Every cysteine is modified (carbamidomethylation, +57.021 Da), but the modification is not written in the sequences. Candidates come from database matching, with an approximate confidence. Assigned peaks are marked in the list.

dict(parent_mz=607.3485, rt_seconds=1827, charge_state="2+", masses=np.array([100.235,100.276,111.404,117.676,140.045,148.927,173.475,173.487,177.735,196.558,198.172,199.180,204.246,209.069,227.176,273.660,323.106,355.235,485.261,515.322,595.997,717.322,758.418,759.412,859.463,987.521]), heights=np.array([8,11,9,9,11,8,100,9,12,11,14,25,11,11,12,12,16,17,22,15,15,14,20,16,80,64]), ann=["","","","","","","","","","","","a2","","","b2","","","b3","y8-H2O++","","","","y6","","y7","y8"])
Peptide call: ILQTENLQVR
Confidence: 0.90
Lower-ranked matches: none found
Mods: none
Chemical formula: C52H92N16O17
Mass error: -0.2 ppm
Bond coverage: 3 of 9
Neutral mass: 1212.682 Da

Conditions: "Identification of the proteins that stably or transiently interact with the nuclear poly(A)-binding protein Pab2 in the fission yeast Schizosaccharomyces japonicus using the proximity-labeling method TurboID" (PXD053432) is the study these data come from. Sampled organism(s): Schizosaccharomyces japonicus. Recorded for this sample: material: vegetative cells; genotype: Pab2-TurboID fusion; treatment: bait: Pab2-TurboID proximity labeling; extract: streptavidin enrichment of biotinylated proteins. Enzymatic digestion was performed using trypsin. Instrument: Orbitrap Fusion, HCD.